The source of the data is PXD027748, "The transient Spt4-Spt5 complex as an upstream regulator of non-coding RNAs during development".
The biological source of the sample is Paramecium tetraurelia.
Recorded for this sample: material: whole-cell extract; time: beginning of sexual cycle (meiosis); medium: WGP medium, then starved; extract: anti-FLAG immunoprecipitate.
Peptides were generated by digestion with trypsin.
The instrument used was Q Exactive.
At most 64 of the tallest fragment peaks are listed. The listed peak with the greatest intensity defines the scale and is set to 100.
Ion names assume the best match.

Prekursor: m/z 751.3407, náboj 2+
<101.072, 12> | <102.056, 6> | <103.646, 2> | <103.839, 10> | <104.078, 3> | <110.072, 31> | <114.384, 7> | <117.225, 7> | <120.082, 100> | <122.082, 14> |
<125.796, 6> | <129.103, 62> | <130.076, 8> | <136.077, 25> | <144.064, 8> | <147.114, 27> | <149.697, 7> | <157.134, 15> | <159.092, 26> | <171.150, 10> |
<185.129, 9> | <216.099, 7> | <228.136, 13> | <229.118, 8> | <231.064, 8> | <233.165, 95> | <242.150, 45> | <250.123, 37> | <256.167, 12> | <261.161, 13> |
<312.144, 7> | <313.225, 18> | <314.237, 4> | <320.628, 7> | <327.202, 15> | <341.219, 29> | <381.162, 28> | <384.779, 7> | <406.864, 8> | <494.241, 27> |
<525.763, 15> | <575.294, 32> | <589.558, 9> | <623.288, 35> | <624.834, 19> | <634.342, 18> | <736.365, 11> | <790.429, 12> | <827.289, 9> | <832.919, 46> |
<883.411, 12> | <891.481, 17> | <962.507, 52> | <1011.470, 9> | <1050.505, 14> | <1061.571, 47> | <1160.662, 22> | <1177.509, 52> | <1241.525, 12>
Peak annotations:
m/z 147.114: y1+ +K
m/z 250.123: y2+ +C
m/z 381.162: y3+ +M
m/z 623.288: y5+ +EL
m/z 883.411: y7+ +M[+15.9949]I
m/z 1011.470: y8+ +Q
m/z 1241.525: y10+ +DD
m/z 261.161: b2+ +IF
m/z 129.103: y1-H2O+
m/z 233.165: a2+
m/z 101.072: imm. Q
m/z 102.056: imm. E
m/z 120.082: imm. F
Peptide call: IFDDQM[+15.9949]IELMCK (prob. 0.99)
Elemental formula: C64H104N14O21S3
Calculated mass: 1500.6663 Da
Cleavages seen: 7 of 11
Protein's organism: Paramecium tetraurelia
Residues the ladder does not order: I1-F2, M6-I7, E8-L9